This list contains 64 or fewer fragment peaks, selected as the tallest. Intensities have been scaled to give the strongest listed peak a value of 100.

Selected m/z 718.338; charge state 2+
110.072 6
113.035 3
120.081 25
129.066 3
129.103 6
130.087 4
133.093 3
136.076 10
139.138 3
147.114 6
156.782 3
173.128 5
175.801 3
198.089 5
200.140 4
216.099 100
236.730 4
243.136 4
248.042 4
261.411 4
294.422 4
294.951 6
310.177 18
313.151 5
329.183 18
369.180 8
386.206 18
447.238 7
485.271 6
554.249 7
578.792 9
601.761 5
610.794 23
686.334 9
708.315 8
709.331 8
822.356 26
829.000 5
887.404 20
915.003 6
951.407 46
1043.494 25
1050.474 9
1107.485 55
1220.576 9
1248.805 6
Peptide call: TNLGVENM[Oxidation]NHYK
Estimated confidence: 0.99
Alternative assignments: -
Modified residues: oxidation on M8; Molecular formula: C60H94N18O21S; Monoisotopic mass: 1434.6562 Da; Residues whose order the peaks leave open: T1-N2, M8-N9
Annotated peaks:
- y1, 147.114
- y2, 310.177
- y3, 447.238
- y5, 708.315
- y6, 822.356
- y7, 951.407
- y8, 1050.474
- y9, 1107.485
- y9^2, 554.249
- y10, 1220.576
- y10^2, 610.794
- b2, 216.099
- b3, 329.183
- b4, 386.206
- b5, 485.271
- y1-18, 129.103
- y1-17, 130.087
- y7-64, 887.404
- y9-64, 1043.494
- y10-64^2, 578.792
- b2-18, 198.089
- b4-17, 369.180
- precursor-64^2, 686.334
- precursor-18^2, 709.331
- imm H, 110.072
- imm Y, 136.076

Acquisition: Organism of origin: Homo sapiens. The technique used to fragment the peptides was HCD.